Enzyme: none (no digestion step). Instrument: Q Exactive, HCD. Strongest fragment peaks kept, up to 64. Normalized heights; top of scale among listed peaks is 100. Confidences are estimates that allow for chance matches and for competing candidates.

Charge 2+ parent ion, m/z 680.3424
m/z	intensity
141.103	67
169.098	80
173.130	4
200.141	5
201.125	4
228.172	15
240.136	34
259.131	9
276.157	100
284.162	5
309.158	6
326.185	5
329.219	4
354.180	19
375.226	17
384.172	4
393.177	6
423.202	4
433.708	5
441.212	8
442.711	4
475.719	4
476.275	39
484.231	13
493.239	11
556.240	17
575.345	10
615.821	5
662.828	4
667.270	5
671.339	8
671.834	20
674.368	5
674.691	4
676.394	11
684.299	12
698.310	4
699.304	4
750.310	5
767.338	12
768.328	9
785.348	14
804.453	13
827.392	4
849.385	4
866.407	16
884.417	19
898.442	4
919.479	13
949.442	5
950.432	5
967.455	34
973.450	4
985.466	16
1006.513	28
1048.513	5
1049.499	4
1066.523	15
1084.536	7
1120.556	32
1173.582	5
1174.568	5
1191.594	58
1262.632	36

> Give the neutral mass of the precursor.
The m/z less the proton mass (1.00728), all multiplied by 2, is 1358.670 Da.

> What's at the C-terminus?
Glutamate [E].

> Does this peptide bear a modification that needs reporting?
No, none.

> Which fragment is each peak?
276.157	y2
169.098	b2
141.103	a2
1191.594	y11
476.275	y4
1262.632	y12
240.136	b3
967.455	b10-H2O
1120.556	y10
1006.513	y9
671.834	precursor-NH3++
884.417	b9
354.180	b4
375.226	y3
556.240	b6
866.407	b9-H2O
985.466	b10
1066.523	b11-H2O
228.172	int. VK
785.348	b8
919.479	y8
804.453	y7
767.338	b8-H2O
684.299	b7
676.394	y6
575.345	y5
768.328	b8-NH3
259.131	y2-NH3
671.339	precursor-H2O++
441.212	b5
1084.536	b11
1174.568	y11-NH3
1173.582	y11-H2O
667.270	b7-NH3
326.185	a4
173.130	int. TV-CO
201.125	int. TV
423.202	b5-H2O
329.219	int. TVK

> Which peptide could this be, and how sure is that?
PAANSDQTVTVKE
Conf.: 0.99
Also possible: none in contention

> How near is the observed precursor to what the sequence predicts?
Calculated m/z: 680.3412; error: +1.8 ppm.

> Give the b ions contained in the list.
b2, b3, b4, b5, b6, b7, b8, b9, b10 and b11.

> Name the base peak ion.
The ion at m/z 276.157 is y2, corresponding to the last 2 residues (KE), charge 1+.